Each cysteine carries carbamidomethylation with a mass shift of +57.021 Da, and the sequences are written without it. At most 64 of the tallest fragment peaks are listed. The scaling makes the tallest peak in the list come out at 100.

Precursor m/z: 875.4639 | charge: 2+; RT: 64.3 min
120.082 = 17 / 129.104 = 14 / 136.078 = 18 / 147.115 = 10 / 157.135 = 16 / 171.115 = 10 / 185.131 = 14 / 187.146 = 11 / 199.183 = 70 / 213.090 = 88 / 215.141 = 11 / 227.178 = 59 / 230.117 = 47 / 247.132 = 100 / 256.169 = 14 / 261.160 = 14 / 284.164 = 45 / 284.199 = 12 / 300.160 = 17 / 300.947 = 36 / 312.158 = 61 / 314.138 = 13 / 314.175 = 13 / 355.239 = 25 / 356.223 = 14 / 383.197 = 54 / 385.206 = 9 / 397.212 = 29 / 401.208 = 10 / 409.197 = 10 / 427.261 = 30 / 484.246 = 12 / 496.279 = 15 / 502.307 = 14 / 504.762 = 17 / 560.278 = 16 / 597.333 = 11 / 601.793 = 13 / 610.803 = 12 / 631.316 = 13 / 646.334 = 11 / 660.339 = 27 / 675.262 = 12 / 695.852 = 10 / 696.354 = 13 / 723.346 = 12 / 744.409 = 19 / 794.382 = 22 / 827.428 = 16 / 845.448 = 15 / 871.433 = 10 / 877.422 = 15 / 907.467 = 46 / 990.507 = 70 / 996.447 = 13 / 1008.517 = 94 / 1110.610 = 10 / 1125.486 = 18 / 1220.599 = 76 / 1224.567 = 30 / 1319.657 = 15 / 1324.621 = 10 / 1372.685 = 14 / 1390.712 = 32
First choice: YPLADYALTPDVAIID (fairly confident); PYLADYALTPDVAIID (doubtful)
Calculated monoisotopic mass: 1748.8873 Da; Explained intensity: 45%; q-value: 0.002; Measured neutral mass: 1748.913 Da; Specificity: one end was not made by the enzyme; Order not shown by the fragments: Y1-D5, P10-D11, I15-D16
Matched peaks (top candidate):
136.08 → imm Y
247.13 → y2
284.20 → internal VAI
300.16 → internal LAD
312.16 → internal PDV
314.14 → internal TPD
383.20 → internal PDVA
397.21 → internal PLAD
496.28 → internal PDVAI
560.28 → b5
631.32 → internal PLADYA
723.35 → b6
794.38 → b7
907.47 → b8
990.51 → b9-H2O
1008.52 → b9
1220.60 → b11
1319.66 → b12
1372.69 → b13-H2O
1390.71 → b13

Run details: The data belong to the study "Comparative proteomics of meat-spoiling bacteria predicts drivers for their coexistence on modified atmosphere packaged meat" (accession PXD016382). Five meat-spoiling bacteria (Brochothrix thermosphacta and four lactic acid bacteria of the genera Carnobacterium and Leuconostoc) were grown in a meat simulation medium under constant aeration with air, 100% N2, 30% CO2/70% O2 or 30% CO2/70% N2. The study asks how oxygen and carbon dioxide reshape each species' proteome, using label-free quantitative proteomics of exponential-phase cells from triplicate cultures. The sample: material: bacterial cells; medium: meat simulation medium; time: exponential growth phase. Proteins were proteolysed with trypsin. Mass spectrometer Q Exactive HF-X, fragmentation HCD.